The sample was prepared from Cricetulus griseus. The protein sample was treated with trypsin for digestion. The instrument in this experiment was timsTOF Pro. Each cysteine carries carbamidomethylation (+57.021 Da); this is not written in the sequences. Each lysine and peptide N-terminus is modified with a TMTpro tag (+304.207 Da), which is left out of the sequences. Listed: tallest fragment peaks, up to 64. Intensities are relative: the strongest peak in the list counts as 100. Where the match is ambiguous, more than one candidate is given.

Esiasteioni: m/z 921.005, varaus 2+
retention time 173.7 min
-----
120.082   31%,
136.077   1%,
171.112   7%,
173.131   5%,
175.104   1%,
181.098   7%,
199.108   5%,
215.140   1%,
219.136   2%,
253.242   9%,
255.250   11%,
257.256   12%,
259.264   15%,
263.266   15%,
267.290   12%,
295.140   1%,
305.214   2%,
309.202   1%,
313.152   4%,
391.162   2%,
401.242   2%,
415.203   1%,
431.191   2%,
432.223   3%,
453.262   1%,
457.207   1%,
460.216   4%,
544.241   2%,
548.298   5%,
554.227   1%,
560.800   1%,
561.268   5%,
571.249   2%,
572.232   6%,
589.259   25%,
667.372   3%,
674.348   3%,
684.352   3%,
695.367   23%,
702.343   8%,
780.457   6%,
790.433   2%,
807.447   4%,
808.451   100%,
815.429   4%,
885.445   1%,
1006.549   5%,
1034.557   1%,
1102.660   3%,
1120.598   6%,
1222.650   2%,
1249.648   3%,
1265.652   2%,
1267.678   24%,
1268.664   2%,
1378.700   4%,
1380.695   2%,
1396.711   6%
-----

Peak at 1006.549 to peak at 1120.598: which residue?
The peaks are 114.049 apart, matching asparagine (N) with residue mass 114.043.

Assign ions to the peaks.
219.136 is y2 +SL, 548.298 is b2 +NE, 695.367 is b3 +F, 808.451 is b4 +I, 1006.549 is b6 +PT, 1120.598 is b7 +N, 1267.678 is b8 +F, 1396.711 is b9 +E, 790.433 is b4-18, 1249.648 is b8-18, 1378.700 is b9-18, 667.372 is a3, 780.457 is a4, 171.112 is internal PT-28, 181.098 is internal PT-18, 199.108 is internal PT, 295.140 is internal PTN-18, 313.152 is internal PTN, 391.162 is internal NFE, 460.216 is internal PTNF, 589.259 is internal PTNFE, 702.343 is internal PTNFEI, 120.082 is imm. F, 305.214 is tag ion

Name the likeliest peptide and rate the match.
NEFIPTNFEILSL
Probability correct: 99%

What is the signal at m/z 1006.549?
The annotation at m/z 1006.549 is b6, which stands for the first 6 residues (NEFIPT), charge 1+.

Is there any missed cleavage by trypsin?
No missed cleavages.